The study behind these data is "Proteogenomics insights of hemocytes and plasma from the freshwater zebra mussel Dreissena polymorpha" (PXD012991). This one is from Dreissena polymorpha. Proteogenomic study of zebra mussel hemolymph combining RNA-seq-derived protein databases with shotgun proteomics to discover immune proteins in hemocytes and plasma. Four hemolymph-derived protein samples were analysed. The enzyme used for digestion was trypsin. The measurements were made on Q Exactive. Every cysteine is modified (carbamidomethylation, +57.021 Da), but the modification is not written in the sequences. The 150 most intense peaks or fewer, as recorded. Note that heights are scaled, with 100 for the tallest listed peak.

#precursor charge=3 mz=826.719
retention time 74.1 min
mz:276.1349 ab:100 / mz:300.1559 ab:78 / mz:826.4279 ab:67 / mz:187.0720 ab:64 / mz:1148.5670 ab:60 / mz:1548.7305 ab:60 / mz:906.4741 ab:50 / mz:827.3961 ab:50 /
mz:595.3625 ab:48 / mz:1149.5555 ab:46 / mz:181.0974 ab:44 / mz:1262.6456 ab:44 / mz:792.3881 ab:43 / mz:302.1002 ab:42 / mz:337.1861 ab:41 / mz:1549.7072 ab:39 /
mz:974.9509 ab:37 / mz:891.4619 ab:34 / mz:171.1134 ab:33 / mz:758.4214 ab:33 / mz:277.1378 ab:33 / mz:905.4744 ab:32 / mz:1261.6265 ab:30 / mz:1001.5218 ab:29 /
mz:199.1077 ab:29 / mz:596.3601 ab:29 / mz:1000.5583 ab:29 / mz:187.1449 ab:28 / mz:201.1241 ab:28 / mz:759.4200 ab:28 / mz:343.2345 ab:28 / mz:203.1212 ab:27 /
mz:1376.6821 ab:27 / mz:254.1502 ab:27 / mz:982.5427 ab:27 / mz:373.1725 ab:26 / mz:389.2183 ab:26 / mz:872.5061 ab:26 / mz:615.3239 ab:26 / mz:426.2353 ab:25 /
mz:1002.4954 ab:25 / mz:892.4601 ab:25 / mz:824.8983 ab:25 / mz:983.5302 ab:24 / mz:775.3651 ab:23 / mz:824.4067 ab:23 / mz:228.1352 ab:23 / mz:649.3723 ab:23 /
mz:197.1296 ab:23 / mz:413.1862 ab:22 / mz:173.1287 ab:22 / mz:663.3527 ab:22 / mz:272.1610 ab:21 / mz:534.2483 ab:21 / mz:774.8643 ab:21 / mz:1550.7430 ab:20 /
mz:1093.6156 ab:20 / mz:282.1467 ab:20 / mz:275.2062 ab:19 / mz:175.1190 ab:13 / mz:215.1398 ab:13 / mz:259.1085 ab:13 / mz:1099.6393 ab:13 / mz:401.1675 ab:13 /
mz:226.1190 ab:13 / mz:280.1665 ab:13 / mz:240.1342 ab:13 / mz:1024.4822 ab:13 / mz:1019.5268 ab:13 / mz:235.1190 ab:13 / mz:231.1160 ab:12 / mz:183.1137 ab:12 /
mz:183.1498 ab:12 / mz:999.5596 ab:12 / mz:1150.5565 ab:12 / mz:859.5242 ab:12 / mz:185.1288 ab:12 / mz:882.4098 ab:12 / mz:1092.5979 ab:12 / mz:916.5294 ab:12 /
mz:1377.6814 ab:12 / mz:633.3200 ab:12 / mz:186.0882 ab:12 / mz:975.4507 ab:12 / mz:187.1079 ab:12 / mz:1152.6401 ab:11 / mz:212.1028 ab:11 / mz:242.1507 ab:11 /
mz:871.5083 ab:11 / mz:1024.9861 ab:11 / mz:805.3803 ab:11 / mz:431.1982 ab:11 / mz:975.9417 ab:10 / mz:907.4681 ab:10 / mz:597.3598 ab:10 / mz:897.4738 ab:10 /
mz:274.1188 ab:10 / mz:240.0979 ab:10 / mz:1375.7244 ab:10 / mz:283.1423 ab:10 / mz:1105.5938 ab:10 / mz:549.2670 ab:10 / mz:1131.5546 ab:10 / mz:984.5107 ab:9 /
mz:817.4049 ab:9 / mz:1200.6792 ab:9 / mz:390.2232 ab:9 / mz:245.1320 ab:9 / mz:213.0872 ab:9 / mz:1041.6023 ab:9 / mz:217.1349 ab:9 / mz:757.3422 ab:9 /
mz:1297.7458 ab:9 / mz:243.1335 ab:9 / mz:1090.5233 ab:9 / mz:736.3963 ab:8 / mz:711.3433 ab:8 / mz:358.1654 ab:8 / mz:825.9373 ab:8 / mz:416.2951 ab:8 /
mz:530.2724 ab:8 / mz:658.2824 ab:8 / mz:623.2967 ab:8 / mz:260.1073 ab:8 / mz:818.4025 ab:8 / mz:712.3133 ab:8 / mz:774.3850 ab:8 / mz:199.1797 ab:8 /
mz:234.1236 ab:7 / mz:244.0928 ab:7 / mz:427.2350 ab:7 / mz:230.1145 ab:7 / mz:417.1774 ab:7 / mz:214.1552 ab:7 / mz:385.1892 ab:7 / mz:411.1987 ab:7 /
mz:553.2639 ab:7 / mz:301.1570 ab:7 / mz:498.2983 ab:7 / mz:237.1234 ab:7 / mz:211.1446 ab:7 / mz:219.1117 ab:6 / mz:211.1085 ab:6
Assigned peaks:
mz,ion
275.2062,y2
663.3527,y5
792.3881,y6
891.4619,y7
1019.5268,y8
1148.5670,y9
1376.6821,y11
1548.7305,y13
774.8643,y13 2+
824.4067,y14 2+
974.9509,y17 2+
1024.4822,y18 2+
187.0720,b2
300.1559,b3
431.1982,b4
530.2724,b5
774.3850,y6-H2O
775.3651,y6-NH3
1001.5218,y8-H2O
1002.4954,y8-NH3
1131.5546,y9-NH3
282.1467,b3-H2O
413.1862,b4-H2O
272.1610,a3
302.1002,internal GED
358.1654,internal DLE
401.1675,internal VGED
301.1570,b3 iso1
892.4601,y7 iso1
975.4507,y17 2+ iso1
1024.9861,y18 2+ iso1
1377.6814,y11 iso1
Peptide candidates:
1. EGIMVGEDVGDDLEQVEEMQKK | almost certain
Monoisotopic mass: 2477.1302 Da; Intensity explained: 29%; Bond coverage: 13 of 21; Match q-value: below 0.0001; Observed mass: 2477.135 Da